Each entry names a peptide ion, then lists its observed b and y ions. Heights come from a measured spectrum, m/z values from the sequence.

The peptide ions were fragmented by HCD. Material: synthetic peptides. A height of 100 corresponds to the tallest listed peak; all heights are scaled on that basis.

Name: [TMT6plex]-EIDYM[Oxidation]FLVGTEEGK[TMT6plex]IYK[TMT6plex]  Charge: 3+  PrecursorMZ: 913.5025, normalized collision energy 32
{359.21, 52} "b1+"
{376.28, 34} "y1+"
{472.30, 21} "b2+"
{505.34, 5} "y4++"
{533.85, 28} "y5++"
{539.34, 32} "y2+"
{587.32, 100} "b3+"
{598.38, 14} "y6++"
{652.42, 20} "y3+"
{662.90, 12} "y7++"
{713.42, 9} "y8++"
{741.93, 27} "y9++"
{750.39, 41} "b4+"
{791.47, 15} "y10++"
{848.01, 9} "y11++"
{897.42, 18} "b5+"
{921.54, 13} "y12++"
{1009.68, 3} "y4+"
{1066.70, 14} "y5+"
{1076.59, 5} "y14++"
{1157.58, 7} "b7+"
{1190.65, 2} "y16++"
{1195.75, 10} "y6+"
{1256.64, 3} "b8+"
{1324.79, 10} "y7+"
{1425.84, 8} "y8+"
{1482.86, 31} "y9+"
{1581.93, 11} "y10+"
{1695.01, 2} "y11+"

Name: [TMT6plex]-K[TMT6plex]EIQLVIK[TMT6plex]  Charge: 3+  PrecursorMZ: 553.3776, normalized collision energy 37
{294.22, 5} "b1++"
{294.72, 1} "y3++"
{358.74, 61} "b2++"
{376.28, 37} "y1+"
{415.28, 31} "b3++"
{479.31, 100} "b4++"
{489.36, 55} "y2+"
{535.85, 63} "b5++"
{536.35, 27} "y7++"
{585.39, 49} "b6++"
{587.43, 5} "b1+"
{588.43, 38} "y3+"
{641.93, 13} "b7++"
{701.51, 27} "y4+"
{716.47, 8} "b2+"
{829.55, 21} "b3+"
{942.65, 8} "y6+"
{957.61, 11} "b4+"
{1070.70, 8} "b5+"
{1071.70, 8} "y7+"
{1169.77, 8} "b6+"
{1282.85, 2} "b7+"

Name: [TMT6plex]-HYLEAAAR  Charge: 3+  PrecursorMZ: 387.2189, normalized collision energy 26
{175.12, 14} "y1+"
{184.12, 7} "b1++"
{194.62, 1} "y4++"
{246.16, 8} "y2+"
{265.65, 25} "b2++"
{315.68, 1} "y6++"
{317.19, 23} "y3+"
{322.19, 13} "b3++"
{367.23, 93} "b1+"
{386.71, 27} "b4++"
{388.23, 62} "y4+"
{422.23, 7} "b5++"
{517.27, 100} "y5+"
{530.29, 81} "b2+"
{630.36, 21} "y6+"
{643.38, 11} "b3+"
{772.42, 3} "b4+"
{793.42, 3} "y7+"

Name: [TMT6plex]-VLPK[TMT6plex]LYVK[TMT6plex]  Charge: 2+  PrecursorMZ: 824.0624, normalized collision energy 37
{329.24, 100} "b1+"
{376.28, 48} "y1+"
{442.32, 68} "b2+"
{475.34, 15} "y2+"
{505.36, 6} "b5++"
{539.38, 4} "b3+"
{586.89, 11} "b6++"
{603.40, 66} "y6++"
{636.43, 4} "b7++"
{638.41, 21} "y3+"
{659.95, 35} "y7++"
{751.49, 16} "y4+"
{896.63, 14} "b4+"
{1009.72, 10} "b5+"
{1108.75, 5} "y5+"
{1172.78, 14} "b6+"
{1205.80, 63} "y6+"
{1271.85, 9} "b7+"
{1318.89, 23} "y7+"

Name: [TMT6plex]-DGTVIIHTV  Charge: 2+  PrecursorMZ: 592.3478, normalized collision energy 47
{110.07, 100} "imm. H"
{219.13, 3} "y2+"
{345.20, 6} "b1+"
{356.19, 2} "y3+"
{402.22, 5} "b2+"
{503.27, 57} "b3+"
{602.33, 80} "b4+"
{715.42, 33} "b5+"
{828.50, 4} "b6+"